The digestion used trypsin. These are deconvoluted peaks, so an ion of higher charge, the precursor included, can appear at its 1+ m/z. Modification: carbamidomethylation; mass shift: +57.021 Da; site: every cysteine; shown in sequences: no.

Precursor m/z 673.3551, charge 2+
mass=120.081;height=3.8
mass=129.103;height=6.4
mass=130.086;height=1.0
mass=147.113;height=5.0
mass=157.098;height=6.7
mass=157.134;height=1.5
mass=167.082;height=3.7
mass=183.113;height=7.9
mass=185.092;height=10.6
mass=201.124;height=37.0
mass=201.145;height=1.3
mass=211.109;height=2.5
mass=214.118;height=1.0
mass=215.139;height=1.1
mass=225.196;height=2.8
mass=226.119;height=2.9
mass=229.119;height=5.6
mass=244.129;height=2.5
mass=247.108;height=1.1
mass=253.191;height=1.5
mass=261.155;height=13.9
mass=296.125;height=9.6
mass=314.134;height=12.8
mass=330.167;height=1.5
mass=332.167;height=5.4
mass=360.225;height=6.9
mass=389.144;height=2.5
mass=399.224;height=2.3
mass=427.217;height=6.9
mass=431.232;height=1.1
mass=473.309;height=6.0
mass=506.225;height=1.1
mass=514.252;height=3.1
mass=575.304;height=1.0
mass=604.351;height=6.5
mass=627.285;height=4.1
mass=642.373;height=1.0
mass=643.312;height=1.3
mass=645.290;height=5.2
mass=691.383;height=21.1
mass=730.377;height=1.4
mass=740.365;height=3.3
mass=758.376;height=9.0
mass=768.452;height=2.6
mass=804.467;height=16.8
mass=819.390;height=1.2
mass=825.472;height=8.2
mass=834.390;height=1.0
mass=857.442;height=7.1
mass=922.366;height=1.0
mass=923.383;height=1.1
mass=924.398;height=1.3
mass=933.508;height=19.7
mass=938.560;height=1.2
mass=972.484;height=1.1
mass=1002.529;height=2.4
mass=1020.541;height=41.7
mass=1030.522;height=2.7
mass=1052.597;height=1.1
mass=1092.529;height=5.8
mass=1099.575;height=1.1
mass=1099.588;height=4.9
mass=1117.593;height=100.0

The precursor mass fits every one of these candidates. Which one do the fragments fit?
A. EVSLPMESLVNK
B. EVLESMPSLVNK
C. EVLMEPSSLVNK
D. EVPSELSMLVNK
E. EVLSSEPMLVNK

Answer: D
Count the b and y ions that match: 6 for A, 6 for B, 6 for C, 11 for D and 7 for E.

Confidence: 99%
Fragment ions: y1-H2O (129.103), y1-NH3 (130.086), y1 (147.113), PS-CO internal (157.098), PS-H2O internal (167.082), PS internal (185.092), a2 (201.124), b2-H2O (211.109), VN internal (214.118), b2 (229.119), y2-NH3 (244.129), y2 (261.155), PSE-H2O internal (296.125), PSE internal (314.134), SEL internal (330.167), LSM internal (332.167), y3 (360.225), PSEL internal (427.217), SMLV internal (431.232), y4 (473.309), PSELS internal (514.252), y5 (604.351), PSELSM internal (645.290), y6 (691.383), y7 (804.467), y8 (933.508), y9-H2O (1002.529), y9 (1020.541), y10-H2O (1099.588), y10 (1117.593)